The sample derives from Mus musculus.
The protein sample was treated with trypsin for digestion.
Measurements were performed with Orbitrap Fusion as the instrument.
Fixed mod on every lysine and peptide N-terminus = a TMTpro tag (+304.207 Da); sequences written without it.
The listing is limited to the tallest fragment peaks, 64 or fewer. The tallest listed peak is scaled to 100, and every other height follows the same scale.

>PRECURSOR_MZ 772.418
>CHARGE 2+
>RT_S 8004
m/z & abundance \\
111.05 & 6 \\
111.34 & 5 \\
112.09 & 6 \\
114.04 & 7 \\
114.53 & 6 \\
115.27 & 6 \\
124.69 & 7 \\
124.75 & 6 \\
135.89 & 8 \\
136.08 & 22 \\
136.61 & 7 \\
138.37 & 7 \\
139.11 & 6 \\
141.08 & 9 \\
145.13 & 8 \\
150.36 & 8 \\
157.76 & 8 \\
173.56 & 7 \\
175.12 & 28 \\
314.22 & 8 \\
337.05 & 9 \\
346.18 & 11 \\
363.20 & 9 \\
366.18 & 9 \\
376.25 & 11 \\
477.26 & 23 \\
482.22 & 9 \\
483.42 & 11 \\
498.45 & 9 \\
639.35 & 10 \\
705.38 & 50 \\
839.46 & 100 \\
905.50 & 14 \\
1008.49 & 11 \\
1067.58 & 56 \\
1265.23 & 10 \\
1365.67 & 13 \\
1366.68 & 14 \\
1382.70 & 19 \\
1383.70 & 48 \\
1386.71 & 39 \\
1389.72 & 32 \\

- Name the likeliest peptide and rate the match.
  GDLDISYITSR
Assignment confidence: 0.99

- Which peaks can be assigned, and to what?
  y1 +R: 175.12
y3 +TS: 363.20
y5 +YI: 639.35
y7 +IS: 839.46
y9 +LD: 1067.58
b2 +GD: 477.26
b4 +LD: 705.38
b6 +IS: 905.50
y3-NH3: 346.18
imm. R-NH3: 112.09
imm. Y: 136.08

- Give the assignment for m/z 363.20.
  m/z 363.20 is labelled y3, which refers to the last 3 residues (TSR), charge 1+.

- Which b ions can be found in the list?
  b2, b4 and b6.